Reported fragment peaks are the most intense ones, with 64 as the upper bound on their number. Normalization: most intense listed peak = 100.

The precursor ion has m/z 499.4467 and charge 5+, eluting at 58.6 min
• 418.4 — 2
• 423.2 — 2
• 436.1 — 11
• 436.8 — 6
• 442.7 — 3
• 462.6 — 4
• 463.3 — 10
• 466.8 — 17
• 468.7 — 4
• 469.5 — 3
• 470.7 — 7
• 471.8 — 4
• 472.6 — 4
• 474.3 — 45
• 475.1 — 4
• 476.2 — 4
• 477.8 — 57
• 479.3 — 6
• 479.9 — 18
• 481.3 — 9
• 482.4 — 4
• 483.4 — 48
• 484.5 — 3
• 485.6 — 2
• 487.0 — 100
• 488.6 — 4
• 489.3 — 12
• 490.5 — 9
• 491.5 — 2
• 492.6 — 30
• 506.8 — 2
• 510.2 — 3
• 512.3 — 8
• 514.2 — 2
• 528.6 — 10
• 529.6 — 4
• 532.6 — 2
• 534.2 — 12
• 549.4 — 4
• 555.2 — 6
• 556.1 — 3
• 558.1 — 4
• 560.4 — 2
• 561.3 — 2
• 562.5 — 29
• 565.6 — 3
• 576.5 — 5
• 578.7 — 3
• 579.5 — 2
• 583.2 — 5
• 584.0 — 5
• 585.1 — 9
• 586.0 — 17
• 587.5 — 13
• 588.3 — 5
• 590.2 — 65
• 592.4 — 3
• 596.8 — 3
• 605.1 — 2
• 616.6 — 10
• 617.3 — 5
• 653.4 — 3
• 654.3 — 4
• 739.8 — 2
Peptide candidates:
1. MTIREPSELDHLM[Oxidation]KEEDYLK (low)
2. M[Oxidation]TIREPSELDHLMKEEDYLK (very low)
The peaks do not settle the modification site.
Source protein: Glycine cleavage system H protein (gcsph, Q70J57) | Taxon: Magallana gigas | Observed mass: 2492.197 Da
Ions assigned, assuming the first: {"423.2": "y3", "479.9": "y11(3+)"}

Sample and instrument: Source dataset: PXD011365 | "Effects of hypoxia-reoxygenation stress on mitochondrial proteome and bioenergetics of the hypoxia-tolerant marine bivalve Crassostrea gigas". The biological source of the sample is Magallana gigas. The sample: material: gill mitochondria. The protein sample was treated with trypsin for digestion. The fragments were produced by CID. Fragment tolerance: 0.5 m/z.